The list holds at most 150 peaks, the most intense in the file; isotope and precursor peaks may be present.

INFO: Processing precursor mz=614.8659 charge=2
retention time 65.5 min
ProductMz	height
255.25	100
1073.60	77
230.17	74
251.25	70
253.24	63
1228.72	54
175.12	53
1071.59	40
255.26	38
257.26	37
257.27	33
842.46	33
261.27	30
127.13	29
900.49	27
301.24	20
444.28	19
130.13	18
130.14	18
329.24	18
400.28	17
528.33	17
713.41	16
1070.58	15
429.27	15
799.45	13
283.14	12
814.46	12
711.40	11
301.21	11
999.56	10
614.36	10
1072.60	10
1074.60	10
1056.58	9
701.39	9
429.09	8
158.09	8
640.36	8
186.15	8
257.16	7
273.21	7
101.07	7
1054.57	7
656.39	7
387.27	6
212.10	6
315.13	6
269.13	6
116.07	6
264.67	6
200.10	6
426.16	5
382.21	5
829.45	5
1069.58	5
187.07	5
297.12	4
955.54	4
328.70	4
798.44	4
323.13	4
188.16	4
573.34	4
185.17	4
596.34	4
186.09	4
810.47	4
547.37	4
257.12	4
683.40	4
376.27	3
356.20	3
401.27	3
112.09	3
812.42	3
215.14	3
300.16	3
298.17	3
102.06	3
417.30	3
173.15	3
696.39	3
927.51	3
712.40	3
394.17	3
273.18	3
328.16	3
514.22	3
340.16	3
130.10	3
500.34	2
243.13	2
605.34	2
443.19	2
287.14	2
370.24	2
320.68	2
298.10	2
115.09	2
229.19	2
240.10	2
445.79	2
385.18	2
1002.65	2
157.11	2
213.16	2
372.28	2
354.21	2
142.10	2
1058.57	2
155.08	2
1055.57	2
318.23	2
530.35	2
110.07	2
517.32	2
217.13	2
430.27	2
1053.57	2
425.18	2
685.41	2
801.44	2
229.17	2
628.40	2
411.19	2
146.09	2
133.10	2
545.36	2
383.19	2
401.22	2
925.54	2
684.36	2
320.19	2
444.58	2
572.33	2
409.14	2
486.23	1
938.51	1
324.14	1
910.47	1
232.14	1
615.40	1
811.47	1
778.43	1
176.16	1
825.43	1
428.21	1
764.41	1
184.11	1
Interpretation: [TMT6plex]-VAQQGELVR - firm
Modified residues: a TMT 6/10/11-plex tag on the N-terminus; Molecular formula: C50[13C]4H94N15[15N]O16; Monoisotopic mass: 1227.7138 Da; Precursor error: +2.8 ppm; Explained intensity: 37%; Cleavages seen: 8 of 8; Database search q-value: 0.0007; Protein: Bifunctional glutamate/proline--tRNA ligase (A0A3Q2GC26); Precursor neutral mass: 1227.717 Da; Cleavage: one end was not made by the enzyme; Order not fixed by the main ion series: none
Peak labels:
101.07: imm Q
102.06: imm E
112.09: imm R-NH3
127.13: reporter ion
130.13: reporter ion
130.14: reporter ion
157.11: y1-H2O
158.09: y1-NH3
175.12: y1
230.17: intact tag
257.16: y2-NH3
297.12: internal QGE-H2O
300.16: internal GEL
301.24: a1
315.13: internal QGE
328.16: internal AQQ
329.24: b1
370.24: y3-NH3
372.28: a2
385.18: internal AQQG
387.27: y3
400.28: b2
428.21: internal QGEL
443.19: internal QQGE
500.34: a3
528.33: b3
573.34: y5
628.40: a4
656.39: b4
684.36: y6-NH3
685.41: a5
696.39: b5-NH3
701.39: y6
713.41: b5
812.42: y7-NH3
814.46: a6
825.43: b6-NH3
829.45: y7
842.46: b6
900.49: y8
938.51: b7-NH3
955.54: b7
1228.72: prec

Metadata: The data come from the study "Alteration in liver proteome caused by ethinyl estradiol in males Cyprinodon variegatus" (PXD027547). The analysed material came from Cyprinodon variegatus. Digestion of the proteins employed trypsin. MS/MS acquired on LTQ Orbitrap Elite.